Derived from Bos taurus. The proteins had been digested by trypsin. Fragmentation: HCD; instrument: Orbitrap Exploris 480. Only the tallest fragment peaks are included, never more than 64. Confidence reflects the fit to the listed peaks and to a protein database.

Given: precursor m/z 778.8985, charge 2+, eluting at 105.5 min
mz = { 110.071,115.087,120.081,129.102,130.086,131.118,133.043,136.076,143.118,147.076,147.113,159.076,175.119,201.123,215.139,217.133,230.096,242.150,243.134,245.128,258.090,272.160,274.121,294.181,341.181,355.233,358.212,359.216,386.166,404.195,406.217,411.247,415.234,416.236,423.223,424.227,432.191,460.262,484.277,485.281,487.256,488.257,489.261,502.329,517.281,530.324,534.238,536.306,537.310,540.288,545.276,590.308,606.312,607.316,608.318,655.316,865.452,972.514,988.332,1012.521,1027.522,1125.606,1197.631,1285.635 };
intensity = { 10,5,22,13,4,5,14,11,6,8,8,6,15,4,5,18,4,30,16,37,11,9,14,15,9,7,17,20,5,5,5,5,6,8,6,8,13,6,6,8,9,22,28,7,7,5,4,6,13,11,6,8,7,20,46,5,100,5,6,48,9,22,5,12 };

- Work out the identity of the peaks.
  175.119 y1 +R, 411.247 y3 +VH, 540.288 y4 +E, 655.316 y5 +D, 865.452 y7 +PL, 1012.521 y8 +F, 1125.606 y9 +L, 1285.635 y10 +C[Carbamidomethyl], 159.076 b2 +TG, 272.160 b3 +L, 432.191 b4 +C[Carbamidomethyl], 545.276 b5 +L, 424.227 y7-H2O++, 404.195 a4, 517.281 a5, 358.212 internal LFP, 110.071 imm(H), 120.081 imm(F), 133.043 imm(C(cam))

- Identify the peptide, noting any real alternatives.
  {"TGLC[Carbamidomethyl]LFPLDEVHR": 0.99}

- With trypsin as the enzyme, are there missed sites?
  No, none.

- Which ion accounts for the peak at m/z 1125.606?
  m/z 1125.606 is y9: the last 9 residues (LFPLDEVHR), charge 1+.

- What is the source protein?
  Plexin-B2 (PLXNB2, G3X755), residues 405 to 417.